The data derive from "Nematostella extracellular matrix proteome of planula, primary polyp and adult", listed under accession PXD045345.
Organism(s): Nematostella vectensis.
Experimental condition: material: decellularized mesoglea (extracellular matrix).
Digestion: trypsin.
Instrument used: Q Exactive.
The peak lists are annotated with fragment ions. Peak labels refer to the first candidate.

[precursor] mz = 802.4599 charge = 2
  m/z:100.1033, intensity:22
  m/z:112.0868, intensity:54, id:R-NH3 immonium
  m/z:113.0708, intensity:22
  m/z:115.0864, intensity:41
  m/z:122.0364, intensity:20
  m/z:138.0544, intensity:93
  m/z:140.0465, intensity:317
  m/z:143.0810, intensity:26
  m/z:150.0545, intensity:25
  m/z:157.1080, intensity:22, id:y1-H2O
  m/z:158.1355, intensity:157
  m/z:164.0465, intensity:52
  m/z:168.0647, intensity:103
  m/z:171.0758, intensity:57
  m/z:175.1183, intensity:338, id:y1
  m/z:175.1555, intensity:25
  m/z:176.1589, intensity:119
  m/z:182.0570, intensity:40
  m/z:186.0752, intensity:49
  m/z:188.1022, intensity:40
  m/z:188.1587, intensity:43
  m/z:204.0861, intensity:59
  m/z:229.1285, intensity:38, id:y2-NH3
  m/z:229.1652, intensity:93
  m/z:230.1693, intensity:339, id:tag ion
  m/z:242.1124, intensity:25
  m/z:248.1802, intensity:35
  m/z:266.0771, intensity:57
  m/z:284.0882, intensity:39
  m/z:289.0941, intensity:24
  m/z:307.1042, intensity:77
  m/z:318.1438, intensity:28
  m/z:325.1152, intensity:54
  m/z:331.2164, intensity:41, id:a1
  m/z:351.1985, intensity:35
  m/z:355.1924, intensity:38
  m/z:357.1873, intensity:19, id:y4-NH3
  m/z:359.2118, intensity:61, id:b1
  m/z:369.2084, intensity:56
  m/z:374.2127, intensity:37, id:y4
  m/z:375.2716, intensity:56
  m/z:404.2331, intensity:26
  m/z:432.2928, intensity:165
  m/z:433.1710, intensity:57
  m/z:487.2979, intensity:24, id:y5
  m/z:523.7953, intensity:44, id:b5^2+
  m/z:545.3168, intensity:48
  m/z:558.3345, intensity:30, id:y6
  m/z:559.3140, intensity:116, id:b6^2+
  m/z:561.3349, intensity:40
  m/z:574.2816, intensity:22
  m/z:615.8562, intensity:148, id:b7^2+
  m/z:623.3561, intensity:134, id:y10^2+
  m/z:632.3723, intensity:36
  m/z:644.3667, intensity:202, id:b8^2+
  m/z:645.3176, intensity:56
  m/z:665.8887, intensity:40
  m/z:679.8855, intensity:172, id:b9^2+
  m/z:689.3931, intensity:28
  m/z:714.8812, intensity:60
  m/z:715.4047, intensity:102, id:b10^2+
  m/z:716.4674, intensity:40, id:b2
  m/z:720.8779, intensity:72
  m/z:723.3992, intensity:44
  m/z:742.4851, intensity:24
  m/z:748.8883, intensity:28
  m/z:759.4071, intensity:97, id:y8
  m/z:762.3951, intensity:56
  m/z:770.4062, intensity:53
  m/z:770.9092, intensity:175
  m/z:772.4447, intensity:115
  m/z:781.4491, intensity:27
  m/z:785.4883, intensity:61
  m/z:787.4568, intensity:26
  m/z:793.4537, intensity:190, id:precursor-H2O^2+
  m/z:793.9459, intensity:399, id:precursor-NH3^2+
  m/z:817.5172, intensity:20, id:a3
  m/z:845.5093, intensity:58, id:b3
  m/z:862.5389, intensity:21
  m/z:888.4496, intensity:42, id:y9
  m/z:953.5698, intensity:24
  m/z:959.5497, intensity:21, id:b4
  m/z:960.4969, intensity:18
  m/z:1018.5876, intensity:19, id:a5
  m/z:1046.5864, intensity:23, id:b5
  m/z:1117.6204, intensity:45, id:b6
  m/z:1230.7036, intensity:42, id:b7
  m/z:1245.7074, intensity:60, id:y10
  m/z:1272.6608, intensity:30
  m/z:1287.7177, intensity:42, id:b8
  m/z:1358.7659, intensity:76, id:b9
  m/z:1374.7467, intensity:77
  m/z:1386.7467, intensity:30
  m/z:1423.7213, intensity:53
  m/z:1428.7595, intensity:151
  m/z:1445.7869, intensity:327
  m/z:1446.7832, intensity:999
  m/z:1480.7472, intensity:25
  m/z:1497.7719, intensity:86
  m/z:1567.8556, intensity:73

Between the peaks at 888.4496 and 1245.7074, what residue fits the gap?
The gap amounts to 357.2578; the matching residue is lysine (K) with a TMT 6/10/11-plex tag at residue mass 357.2579.

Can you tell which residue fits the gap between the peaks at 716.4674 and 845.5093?
The gap is 129.0419, which matches glutamate (E), residue mass 129.0426.

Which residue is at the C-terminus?
R = arginine.

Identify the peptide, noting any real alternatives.
[TMT6plex]-EK[TMT6plex]ENSALGAAR
P(correct): 99%

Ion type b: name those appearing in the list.
b1, b2, b3, b4, b5, b6, b7, b8, b9 and b10.

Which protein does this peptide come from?
Calponin-homology (CH) domain-containing protein (NEMVEDRAFT_v1g211305, A7SF38), residues 1506 to 1516 (shared; other genes: 1).